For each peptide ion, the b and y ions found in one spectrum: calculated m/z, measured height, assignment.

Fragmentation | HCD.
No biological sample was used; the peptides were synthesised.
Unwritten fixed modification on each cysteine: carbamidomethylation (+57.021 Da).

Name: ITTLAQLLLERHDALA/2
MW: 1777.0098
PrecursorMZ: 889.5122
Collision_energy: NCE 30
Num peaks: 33
203.139 4 y2
215.139 22 b2
316.187 25 b3
429.271 14 b4
500.308 18 b5
526.262 14 y5
575.833 2 y10 2+
626.885 3 b11 2+
628.366 24 b6
639.862 8 y11 2+
675.380 14 y12 2+
682.363 35 y6
695.414 8 b12 2+
731.922 24 y13 2+
741.451 19 b7
752.928 68 b13 2+
782.446 25 y14 2+
788.446 100 b14 2+
811.406 38 y7
832.970 20 y15 2+
844.988 60 b15 2+
854.535 11 b8
924.490 62 y8
967.619 3 b9
1037.574 75 y9
1096.661 2 b10
1150.658 52 y10
1252.762 13 b11
1278.716 54 y11
1349.754 52 y12
1389.821 3 b12
1462.838 8 y13
1563.885 7 y14

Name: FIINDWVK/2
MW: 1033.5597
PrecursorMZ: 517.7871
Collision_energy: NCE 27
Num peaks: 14
147.113 3 y1
246.181 2 y2
261.160 26 b2
374.244 1 b3
387.711 2 y6 2+
432.261 3 y3
444.253 2 y7 2+
488.287 1 b4
547.287 3 y4
603.314 1 b5
661.330 20 y5
774.414 100 y6
789.393 1 b6
887.499 9 y7

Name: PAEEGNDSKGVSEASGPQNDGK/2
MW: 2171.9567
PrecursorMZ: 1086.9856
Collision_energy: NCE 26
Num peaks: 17
169.097 16 b2
427.182 22 b4
433.204 16 y4
658.315 28 y6
713.274 72 b7
715.337 37 y7
802.369 34 y8
928.401 51 b9
985.422 100 b10
1002.941 29 y20 2+
1084.491 31 b11
1089.481 39 y11
1245.571 50 y13
1300.565 24 b13
1371.602 22 b14
1460.698 42 y15
1515.656 21 b16

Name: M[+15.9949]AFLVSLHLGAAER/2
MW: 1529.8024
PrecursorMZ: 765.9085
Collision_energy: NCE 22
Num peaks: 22
175.119 11 y1
219.080 18 b2
366.148 38 b3
375.199 5 y3
446.236 4 y4
479.232 30 b4
503.257 29 y5
578.301 28 b5
583.338 9 y11 2+
616.341 26 y6
656.872 34 y12 2+
665.333 11 b6
753.400 50 y7
866.484 19 y8
915.476 14 b8
953.516 100 y9
1028.560 17 b9
1052.585 54 y10
1156.618 6 b11
1165.669 28 y11
1312.737 9 y12
1356.698 4 b13

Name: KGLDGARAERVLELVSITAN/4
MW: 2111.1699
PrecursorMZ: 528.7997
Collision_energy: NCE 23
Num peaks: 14
133.061 88 y1
204.098 29 y2
305.146 5 y3
471.256 1 b5
524.302 5 y14 3+
536.646 6 b15 3+
565.656 35 b16 3+
603.351 28 b17 3+
637.034 100 b18 3+
660.713 16 b19 3+
804.465 5 b15 2+
847.981 23 b16 2+
904.523 16 b17 2+
955.047 8 b18 2+

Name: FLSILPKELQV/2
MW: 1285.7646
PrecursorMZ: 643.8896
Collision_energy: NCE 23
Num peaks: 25
118.086 4 y1
246.145 8 y2
261.160 43 b2
348.192 19 b3
357.213 1 y6 2+
359.229 1 y3
413.755 2 y7 2+
461.276 18 b4
464.779 1 b8 2+
488.271 1 y4
513.813 3 y9 2+
521.321 2 b9 2+
570.355 2 y10 2+
574.360 21 b5
585.350 17 b10 2+
616.366 2 y5
671.413 1 b6
713.419 100 y6
826.503 41 y7
928.550 3 b8
939.587 12 y8
1026.619 74 y9
1041.634 15 b9
1139.703 2 y10
1169.693 6 b10